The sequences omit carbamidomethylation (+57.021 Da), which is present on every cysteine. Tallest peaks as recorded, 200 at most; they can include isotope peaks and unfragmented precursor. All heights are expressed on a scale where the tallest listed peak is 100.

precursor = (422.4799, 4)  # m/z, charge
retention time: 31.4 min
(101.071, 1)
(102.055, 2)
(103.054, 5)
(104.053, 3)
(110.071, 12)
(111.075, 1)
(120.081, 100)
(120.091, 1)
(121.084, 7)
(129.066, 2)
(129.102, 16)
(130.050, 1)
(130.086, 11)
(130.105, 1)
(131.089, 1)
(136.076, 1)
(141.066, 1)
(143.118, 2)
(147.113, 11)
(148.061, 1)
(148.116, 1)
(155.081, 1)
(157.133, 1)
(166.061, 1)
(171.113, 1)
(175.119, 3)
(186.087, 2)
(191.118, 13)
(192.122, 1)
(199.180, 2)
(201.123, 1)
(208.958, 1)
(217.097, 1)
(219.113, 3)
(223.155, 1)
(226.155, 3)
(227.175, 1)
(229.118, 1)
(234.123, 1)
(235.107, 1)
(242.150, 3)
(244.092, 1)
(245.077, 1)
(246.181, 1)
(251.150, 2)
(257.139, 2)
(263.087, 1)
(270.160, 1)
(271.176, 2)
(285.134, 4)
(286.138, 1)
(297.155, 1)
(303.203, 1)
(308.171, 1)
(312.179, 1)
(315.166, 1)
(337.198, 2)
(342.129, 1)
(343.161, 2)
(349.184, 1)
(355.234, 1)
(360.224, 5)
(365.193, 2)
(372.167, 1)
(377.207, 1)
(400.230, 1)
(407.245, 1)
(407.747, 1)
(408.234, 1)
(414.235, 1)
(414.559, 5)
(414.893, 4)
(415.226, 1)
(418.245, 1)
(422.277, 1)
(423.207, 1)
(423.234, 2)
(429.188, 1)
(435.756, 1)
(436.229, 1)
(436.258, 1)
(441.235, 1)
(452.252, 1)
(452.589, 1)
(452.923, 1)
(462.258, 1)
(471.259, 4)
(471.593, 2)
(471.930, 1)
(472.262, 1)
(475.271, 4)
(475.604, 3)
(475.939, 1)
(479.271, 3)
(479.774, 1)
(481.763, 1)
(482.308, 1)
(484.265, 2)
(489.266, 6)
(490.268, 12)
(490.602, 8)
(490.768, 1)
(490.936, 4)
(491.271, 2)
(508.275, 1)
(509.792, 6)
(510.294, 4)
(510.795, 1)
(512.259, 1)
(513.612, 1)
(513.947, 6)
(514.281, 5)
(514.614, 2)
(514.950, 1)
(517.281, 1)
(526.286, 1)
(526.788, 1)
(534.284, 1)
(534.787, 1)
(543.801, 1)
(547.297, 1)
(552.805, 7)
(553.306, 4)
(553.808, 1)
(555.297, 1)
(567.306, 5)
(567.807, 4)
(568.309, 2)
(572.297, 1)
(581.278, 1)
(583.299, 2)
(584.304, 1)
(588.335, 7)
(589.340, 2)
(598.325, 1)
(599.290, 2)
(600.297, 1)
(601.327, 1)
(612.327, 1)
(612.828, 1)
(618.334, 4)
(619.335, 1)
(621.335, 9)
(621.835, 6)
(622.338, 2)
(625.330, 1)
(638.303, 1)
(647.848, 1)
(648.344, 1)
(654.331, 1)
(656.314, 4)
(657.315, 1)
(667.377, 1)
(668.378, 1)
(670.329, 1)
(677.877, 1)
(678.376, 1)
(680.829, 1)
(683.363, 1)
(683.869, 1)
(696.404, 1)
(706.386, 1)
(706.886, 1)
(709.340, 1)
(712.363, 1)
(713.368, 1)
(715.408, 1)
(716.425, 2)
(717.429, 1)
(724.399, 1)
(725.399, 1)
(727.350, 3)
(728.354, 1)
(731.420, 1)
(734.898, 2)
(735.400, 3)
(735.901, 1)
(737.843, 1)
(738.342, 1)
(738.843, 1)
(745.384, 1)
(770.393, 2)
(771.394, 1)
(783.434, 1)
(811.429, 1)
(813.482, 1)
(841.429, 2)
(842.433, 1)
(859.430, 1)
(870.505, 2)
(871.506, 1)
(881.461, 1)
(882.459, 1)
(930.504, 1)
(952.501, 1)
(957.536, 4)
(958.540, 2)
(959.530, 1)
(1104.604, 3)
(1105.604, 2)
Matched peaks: 147.113: y1 | 246.181: y2 | 303.203: y3 | 360.224: y4 | 489.266: y5 | 588.335: y6 | 716.425: y7 | 813.482: y8 | 407.245: y8++ | 870.505: y9 | 435.756: y9++ | 957.536: y10 | 479.271: y10++ | 1104.604: y11 | 552.805: y11++ | 621.335: y12++ | 414.559: y12+++ | 677.877: y13++ | 452.252: y13+++ | 706.386: y14++ | 471.259: y14+++ | 734.898: y15++ | 490.268: y15+++ | 513.947: y16+++ | 219.113: b2 | 583.299: b6 | 129.102: y1-H2O | 130.086: y1-NH3 | 543.801: y11-H2O++ | 612.327: y12-H2O++ | 712.363: b7-H2O | 191.118: a2 | 101.071: int(AG-CO) | 129.066: int(AG) | 143.118: int(GL-CO) | 155.081: int(GP) | 171.113: int(GL) | 186.087: int(AGG) | 201.123: int(VE-CO) | 217.097: int(FS-H2O) | 223.155: int(LH-CO) | 226.155: int(PK) | 229.118: int(VE) | 235.107: int(FS) | 244.092: int(EGG) | 251.150: int(LH) | 257.139: int(HF-CO) | 285.134: int(HF) | 286.138: int(VEG) | 308.171: int(GLH) | 343.161: int(VEGG) | 365.193: int(GGLH) | 372.167: int(HFS) | 414.235: int(KVEG) | 429.188: int(HFSG) | 568.309: int(PKVEGG) | 102.055: imm. E | 110.071: imm. H | 120.081: imm. F | 111.075: imm. H M+1 | 121.084: imm. F M+1 | 130.105: y1-H2O M+1 | 131.089: y1-NH3 M+1 | 148.116: y1 M+1 | 192.122: a2 M+1 | 407.747: y8++ M+1 | 414.893: y12+++ M+1 | 415.226: y12+++ M+2 | 436.258: y9++ M+1 | 452.589: y13+++ M+1 | 452.923: y13+++ M+2 | 471.593: y14+++ M+1 | 471.930: y14+++ M+2 | 472.262: y14+++ M+3 | 479.774: y10++ M+1 | 490.602: y15+++ M+1 | 490.936: y15+++ M+2 | 491.271: y15+++ M+3 | 514.281: y16+++ M+1 | 514.614: y16+++ M+2 | 514.950: y16+++ M+3 | 553.306: y11++ M+1 | 553.808: y11++ M+2 | 584.304: b6 M+1 | 589.340: y6 M+1 | 612.828: y12-H2O++ M+1 | 621.835: y12++ M+1 | 622.338: y12++ M+2 | 678.376: y13++ M+1 | 706.886: y14++ M+1 | 713.368: b7-H2O M+1 | 717.429: y7 M+1 | 735.400: y15++ M+1 | 735.901: y15++ M+2 | 871.506: y9 M+1 | 958.540: y10 M+1 | 1105.604: y11 M+1
Sequence: FAGGLHFSGPKVEGGVK
Conf.: firm
Modified residues: none
Theoretical neutral mass: 1685.8889 Da
Precursor error: +0.9 ppm
Share of listed intensity explained: 74%
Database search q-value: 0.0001
Taxon: Homo sapiens
Measured neutral mass: 1685.890 Da
Order taken from the database: none

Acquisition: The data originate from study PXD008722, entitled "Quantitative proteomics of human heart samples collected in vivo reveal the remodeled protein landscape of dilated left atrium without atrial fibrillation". The sample comes from Homo sapiens. Sample details: material: right atrium biopsy; clinical group: mitral valve regurgitation; fraction: 5. For digestion, trypsin was used. MS/MS on Q Exactive, fragmentation by HCD.